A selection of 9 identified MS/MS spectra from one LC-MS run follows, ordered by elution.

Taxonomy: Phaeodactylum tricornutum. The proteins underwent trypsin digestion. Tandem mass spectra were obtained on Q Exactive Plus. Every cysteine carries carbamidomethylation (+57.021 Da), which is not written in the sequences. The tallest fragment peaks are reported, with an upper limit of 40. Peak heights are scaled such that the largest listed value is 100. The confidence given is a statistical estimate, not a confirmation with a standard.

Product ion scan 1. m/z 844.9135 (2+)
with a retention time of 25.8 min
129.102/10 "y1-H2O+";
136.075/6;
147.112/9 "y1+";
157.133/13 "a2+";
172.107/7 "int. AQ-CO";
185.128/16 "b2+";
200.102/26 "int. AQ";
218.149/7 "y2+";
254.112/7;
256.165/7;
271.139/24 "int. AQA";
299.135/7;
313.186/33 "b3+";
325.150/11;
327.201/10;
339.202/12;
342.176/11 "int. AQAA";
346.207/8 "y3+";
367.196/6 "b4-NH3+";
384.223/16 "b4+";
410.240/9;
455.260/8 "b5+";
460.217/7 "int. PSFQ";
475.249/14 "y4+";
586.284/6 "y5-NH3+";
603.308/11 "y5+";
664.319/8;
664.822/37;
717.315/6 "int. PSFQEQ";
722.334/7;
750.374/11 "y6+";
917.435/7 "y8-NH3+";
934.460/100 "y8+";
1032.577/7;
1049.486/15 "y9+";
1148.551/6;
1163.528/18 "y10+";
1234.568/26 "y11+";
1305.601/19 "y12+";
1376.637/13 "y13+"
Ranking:
* LAQAAANDPSFQEQAK - 0.99
Mods: none
Theoretical neutral mass: 1687.8166 Da
Precursor mass error: -2.4 ppm
Explained intensity: 77%
From protein: Uncharacterized protein (PHATRDRAFT_46281, B7G0P6)
Precursor neutral mass: 1687.812 Da
Residues the ladder does not order: L1-A2, P9-S10

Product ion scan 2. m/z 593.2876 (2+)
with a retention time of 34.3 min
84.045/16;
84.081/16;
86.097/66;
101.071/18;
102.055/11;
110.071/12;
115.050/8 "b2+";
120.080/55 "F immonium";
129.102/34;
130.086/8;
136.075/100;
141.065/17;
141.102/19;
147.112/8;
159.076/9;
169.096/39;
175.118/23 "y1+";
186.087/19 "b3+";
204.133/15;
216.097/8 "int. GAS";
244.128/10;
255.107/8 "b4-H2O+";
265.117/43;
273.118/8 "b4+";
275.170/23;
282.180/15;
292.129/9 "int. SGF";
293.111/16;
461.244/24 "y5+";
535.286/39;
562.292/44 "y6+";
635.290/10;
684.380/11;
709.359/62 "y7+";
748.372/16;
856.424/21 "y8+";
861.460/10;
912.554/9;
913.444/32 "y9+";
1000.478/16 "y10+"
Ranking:
* GGASGFFTGTGAR - 0.99
Mods: none
Theoretical neutral mass: 1184.5574 Da
Precursor mass error: +2.7 ppm
Explained intensity: 36%
From protein: Mitochondrial carrier (PTTT1_LOCUS14975, A0A8J9T2U3)
Precursor neutral mass: 1184.561 Da
Residues the ladder does not order: G9-A12

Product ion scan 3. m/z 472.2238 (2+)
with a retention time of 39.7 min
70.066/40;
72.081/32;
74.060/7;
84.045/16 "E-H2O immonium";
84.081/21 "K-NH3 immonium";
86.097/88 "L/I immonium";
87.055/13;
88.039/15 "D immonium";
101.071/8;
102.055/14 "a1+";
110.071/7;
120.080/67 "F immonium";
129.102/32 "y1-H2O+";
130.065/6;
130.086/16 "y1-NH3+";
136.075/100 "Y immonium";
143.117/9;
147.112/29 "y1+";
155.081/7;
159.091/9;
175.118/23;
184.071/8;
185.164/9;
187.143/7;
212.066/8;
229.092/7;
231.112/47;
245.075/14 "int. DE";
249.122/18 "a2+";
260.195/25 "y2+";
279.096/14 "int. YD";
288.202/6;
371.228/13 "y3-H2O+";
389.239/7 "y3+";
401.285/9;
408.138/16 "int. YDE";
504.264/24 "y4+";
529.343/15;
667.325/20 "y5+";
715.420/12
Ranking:
* EFYDELK - 0.99
Mods: none
Theoretical neutral mass: 942.4335 Da
Precursor mass error: -0.4 ppm
Explained intensity: 66%
From protein: RRM domain-containing protein (PTTT1_LOCUS4302, A0A8J9X176)
Precursor neutral mass: 942.433 Da
Residues the ladder does not order: E1-F2

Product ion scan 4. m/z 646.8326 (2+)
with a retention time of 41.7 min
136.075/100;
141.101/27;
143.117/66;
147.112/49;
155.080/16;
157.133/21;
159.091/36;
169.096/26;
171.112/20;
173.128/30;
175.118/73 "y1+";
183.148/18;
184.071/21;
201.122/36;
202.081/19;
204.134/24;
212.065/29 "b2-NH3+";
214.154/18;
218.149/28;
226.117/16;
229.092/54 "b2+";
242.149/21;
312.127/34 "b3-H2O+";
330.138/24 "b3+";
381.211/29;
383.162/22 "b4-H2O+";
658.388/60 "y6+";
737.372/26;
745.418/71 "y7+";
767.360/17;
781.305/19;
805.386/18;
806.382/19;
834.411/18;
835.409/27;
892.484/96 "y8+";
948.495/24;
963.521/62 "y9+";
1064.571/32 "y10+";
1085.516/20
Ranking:
* NNTAFSPSSVLR - 0.99
Mods: none
Theoretical neutral mass: 1291.6521 Da
Precursor mass error: -1.1 ppm
Explained intensity: 41%
From protein: RING-type E3 ubiquitin transferase (hUfd2, B7FZ62)
Precursor neutral mass: 1291.651 Da
Residues the ladder does not order: P7-L11

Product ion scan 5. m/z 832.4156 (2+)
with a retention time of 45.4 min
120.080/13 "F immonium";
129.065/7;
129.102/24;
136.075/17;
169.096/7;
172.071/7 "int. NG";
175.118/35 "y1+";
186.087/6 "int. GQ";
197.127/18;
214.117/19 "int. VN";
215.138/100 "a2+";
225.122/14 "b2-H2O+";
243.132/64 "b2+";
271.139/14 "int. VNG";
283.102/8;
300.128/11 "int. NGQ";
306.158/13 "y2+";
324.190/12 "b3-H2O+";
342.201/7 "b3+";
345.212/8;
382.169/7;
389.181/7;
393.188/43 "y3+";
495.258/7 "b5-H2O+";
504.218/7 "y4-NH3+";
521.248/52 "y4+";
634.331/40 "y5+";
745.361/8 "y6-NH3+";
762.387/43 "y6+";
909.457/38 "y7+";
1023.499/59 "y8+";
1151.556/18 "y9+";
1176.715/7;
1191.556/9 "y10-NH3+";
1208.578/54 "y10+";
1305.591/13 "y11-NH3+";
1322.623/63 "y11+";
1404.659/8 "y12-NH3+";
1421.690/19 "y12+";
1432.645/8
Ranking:
* EIVNGQNFQIQSMR - 0.99
Mods: none
Theoretical neutral mass: 1662.8148 Da
Precursor mass error: +1.1 ppm
Explained intensity: 87%
From protein: DUF305 domain-containing protein (PTTT1_LOCUS18377, A0A8J9T428)
Precursor neutral mass: 1662.817 Da
Residues the ladder does not order: E1-I2

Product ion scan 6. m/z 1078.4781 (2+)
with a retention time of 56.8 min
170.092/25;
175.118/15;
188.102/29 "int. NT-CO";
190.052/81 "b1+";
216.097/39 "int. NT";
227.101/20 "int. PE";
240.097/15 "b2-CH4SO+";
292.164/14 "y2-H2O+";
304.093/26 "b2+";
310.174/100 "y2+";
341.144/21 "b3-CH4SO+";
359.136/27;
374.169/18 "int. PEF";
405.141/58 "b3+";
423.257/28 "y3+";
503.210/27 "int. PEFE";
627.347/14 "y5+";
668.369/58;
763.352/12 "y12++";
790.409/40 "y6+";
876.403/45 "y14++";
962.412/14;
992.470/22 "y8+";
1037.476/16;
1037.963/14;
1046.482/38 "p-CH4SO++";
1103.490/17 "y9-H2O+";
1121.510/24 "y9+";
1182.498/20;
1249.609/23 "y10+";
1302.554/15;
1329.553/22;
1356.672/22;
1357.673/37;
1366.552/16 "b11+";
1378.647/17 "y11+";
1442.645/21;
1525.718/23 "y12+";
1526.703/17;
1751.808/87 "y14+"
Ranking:
* [Acetyl]-M[Oxidation]NTPEFEKESDYGFIYK - 0.99
Mods: acetylation on the N-terminus and oxidation on M1
Theoretical neutral mass: 2154.9456 Da
Precursor mass error: -1.8 ppm
Explained intensity: 73%
From protein: ATPase F1/V1/A1 complex alpha/beta subunit N-terminal domain-containing protein (PTTT1_LOCUS9687, A0A8J9X437)
Precursor neutral mass: 2154.942 Da
Residues the ladder does not order: P4-E5, S10-D11, G13-F14, Y16-K17

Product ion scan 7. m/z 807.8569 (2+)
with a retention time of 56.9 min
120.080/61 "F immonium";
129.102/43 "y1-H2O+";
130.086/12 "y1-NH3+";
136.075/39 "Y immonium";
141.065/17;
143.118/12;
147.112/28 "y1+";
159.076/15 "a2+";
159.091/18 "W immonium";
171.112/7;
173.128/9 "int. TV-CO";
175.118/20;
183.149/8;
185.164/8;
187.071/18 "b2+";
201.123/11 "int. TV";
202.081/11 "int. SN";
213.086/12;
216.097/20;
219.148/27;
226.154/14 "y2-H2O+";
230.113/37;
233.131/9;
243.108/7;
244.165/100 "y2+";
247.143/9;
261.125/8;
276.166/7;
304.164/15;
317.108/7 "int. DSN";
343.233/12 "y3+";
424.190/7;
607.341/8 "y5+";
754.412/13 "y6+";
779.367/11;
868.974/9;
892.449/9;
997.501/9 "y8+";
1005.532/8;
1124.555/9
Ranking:
* ADSNDDGWFYTVPK - 0.99
Mods: none
Theoretical neutral mass: 1613.6998 Da
Precursor mass error: -0.3 ppm
Explained intensity: 61%
From protein: Methyltransferase type 11 domain-containing protein (PHATRDRAFT_14191, B7G4C3)
Precursor neutral mass: 1613.699 Da
Residues the ladder does not order: A1-D2, S3-D6, G7-W8, Y10-T11

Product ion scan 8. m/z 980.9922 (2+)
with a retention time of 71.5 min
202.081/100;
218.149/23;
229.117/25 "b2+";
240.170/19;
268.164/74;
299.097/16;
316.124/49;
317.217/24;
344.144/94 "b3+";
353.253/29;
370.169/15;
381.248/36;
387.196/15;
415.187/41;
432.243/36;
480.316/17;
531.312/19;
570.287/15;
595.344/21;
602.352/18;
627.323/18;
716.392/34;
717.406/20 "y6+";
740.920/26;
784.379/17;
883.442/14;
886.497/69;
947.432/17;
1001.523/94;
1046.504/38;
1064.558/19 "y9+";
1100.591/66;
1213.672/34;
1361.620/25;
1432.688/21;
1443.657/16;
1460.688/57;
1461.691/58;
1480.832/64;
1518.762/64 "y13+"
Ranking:
* VEDVPDLEFEALQLSEK - 0.90
Mods: none
Theoretical neutral mass: 1959.9677 Da
Precursor mass error: +1.1 ppm
Explained intensity: 15%
From protein: Arginase (PTTT1_LOCUS21982, A0A8J9S5Z0)
Precursor neutral mass: 1959.970 Da
Residues the ladder does not order: V1-E2, P5-E8, F9-A11, L12-K17

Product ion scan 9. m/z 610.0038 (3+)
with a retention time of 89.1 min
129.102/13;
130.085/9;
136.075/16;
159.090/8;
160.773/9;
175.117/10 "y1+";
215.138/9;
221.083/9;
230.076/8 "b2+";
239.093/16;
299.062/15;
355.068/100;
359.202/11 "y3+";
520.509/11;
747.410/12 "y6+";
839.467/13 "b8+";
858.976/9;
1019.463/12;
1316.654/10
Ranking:
* DNVAQLVVLEFIQPSR - 0.90
Mods: none
Theoretical neutral mass: 1826.9890 Da
Precursor mass error: +0.3 ppm
Explained intensity: 18%
From protein: Endonuclease/exonuclease/phosphatase domain-containing protein (PHATRDRAFT_42429, B7FR95)
Precursor neutral mass: 1826.990 Da
Residues the ladder does not order: D1-N2, V3-V8, L9-E10, F11-Q13, P14-S15